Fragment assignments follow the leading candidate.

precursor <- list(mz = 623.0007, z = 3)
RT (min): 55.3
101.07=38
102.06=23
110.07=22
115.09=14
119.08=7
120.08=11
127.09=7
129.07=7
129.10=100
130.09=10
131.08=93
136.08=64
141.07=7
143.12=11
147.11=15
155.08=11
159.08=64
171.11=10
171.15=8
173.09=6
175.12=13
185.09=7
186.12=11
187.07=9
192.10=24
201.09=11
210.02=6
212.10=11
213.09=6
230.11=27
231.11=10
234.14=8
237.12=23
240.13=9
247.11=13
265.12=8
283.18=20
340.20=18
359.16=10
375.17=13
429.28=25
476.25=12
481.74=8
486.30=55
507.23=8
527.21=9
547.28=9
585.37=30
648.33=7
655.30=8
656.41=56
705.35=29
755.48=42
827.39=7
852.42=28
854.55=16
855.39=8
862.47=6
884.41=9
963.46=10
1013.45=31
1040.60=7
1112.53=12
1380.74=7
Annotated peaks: 129.10 (y1-H2O); 131.08 (a2); 159.08 (b2); 656.41 (y7); 486.30 (y5); 755.48 (y8); 101.07 (Q immonium); 1013.45 (b10); 585.37 (y6); 230.11 (b3); 429.28 (y4); 102.06 (E immonium); 283.18 (PGK internal); 340.20 (GPGK internal); 147.11 (y1); 1112.53 (b11); 143.12 (VA-CO internal); 212.10 (b3-H2O); 155.08 (GP internal); 201.09 (AE internal); 186.12 (GK internal); 359.16 (b4); 130.09 (y1-NH3); 171.11 (VA internal); 187.07 (GE internal); 884.41 (b9); 527.21 (PDQGE internal); 507.23 (b10^2); 127.09 (GP-CO internal); 827.39 (b8); 141.07 (b2-H2O); 1040.60 (y11); 1380.74 (y14); 185.09 (PD-CO internal); 213.09 (PD internal); 173.09 (AE-CO internal)
Best match: SAAEKPDQGEVVAVGPGKK
Estimated probability: 0.99
Mods: none | Formula: C80H135N23O28 | Calculated monoisotopic mass: 1865.9847 Da | Bond coverage: 13 of 18 | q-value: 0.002 | Protein match: Co-chaperonin GroES (groES, P0A340) | Protein's organism: Bordetella bronchiseptica | Cleavage: one end was not made by the enzyme

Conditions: This one is from Bordetella bronchiseptica. Sample details: material: cells; medium: Stainer-Scholte medium. The protease here was trypsin. Instrument of acquisition: Q Exactive.